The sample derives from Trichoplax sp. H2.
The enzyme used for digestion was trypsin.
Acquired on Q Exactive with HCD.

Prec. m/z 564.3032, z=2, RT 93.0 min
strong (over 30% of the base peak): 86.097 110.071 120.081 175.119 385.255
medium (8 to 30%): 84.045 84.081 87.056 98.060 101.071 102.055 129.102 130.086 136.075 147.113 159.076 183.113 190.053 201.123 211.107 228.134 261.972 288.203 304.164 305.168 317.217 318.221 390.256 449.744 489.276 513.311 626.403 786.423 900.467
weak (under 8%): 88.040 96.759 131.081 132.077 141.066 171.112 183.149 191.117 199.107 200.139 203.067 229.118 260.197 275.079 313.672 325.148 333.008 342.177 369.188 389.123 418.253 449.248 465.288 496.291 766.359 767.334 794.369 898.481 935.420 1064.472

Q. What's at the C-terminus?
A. R (arginine).

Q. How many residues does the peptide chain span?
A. Residues: 9.

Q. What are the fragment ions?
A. [(175.119, "y1"), (288.203, "y2"), (385.255, "y3"), (513.311, "y4"), (626.403, "y5"), (786.423, "y6"), (900.467, "y7"), (228.134, "b2"), (342.177, "b3"), (496.291, "y4-NH3"), (211.107, "b2-NH3"), (325.148, "b3-NH3"), (200.139, "a2"), (389.123, "int NNC(+57.02)"), (84.045, "immonium Q-NH3"), (86.097, "immonium L/I"), (87.056, "immonium N"), (101.071, "immonium Q")]

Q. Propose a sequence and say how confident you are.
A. LNNC(+57.02)IQPIR
Certainty: 99%

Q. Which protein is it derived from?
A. MAM domain-containing protein (TRIADDRAFT_64188, B3S5U0, Trichoplax adhaerens), residues 3350 to 3358.

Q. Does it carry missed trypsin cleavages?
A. The peptide contains none.